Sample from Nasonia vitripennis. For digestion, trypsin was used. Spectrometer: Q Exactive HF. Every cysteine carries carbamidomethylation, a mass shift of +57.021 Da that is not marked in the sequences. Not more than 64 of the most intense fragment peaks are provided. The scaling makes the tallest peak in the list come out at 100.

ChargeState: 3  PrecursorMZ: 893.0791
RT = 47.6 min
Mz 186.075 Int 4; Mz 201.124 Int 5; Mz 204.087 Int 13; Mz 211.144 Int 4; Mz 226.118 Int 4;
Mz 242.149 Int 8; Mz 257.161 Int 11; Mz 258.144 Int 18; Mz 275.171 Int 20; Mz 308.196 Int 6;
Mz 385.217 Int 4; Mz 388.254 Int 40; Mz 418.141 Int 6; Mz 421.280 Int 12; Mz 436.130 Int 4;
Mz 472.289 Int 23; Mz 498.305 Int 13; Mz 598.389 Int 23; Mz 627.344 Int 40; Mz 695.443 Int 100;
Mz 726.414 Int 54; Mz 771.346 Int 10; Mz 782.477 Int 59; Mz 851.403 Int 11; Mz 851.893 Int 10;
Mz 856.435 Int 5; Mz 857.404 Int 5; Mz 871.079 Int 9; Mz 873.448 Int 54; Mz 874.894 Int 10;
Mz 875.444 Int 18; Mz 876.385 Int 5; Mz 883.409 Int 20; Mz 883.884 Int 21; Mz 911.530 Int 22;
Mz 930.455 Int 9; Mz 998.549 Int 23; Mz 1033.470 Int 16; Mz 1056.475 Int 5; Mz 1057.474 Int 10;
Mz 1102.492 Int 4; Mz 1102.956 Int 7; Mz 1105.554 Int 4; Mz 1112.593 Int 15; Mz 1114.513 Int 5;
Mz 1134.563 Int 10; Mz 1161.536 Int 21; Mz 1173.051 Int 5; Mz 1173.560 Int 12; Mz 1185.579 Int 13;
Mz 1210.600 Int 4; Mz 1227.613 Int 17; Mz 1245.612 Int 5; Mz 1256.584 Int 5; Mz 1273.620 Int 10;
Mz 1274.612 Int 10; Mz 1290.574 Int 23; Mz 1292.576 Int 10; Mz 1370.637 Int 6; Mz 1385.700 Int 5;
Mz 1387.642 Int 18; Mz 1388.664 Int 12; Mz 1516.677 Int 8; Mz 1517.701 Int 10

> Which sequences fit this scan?
LRDIEVM(+15.99)CQECDNSESPPIIQK
Probability: 0.99

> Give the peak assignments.
ion	m/z
y2+	275.17
y3+	388.25
y5+	598.39
y6+	695.44
y7+	782.48
y8+	911.53
y9+	998.55
y10+	1112.59
y11+	1227.61
y12+	1387.64
y13+	1516.68
b3+	385.22
b4+	498.31
b5+	627.34
b6+	726.41
b7+	873.45
b8+	1033.47
b9+	1161.54
b10+	1290.57
y2-H2O+	257.16
y2-NH3+	258.14
y11-NH3+	1210.60
y12-NH3+	1370.64
b7-NH3+	856.44
int. PI	211.14
int. IQ	242.15
int. PPI	308.20
int. CQE	418.14
int. PPII	421.28
int. M(+15.99)CQ	436.13

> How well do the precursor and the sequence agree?
From the calculated m/z, 893.0804, an error of -1.4 ppm follows.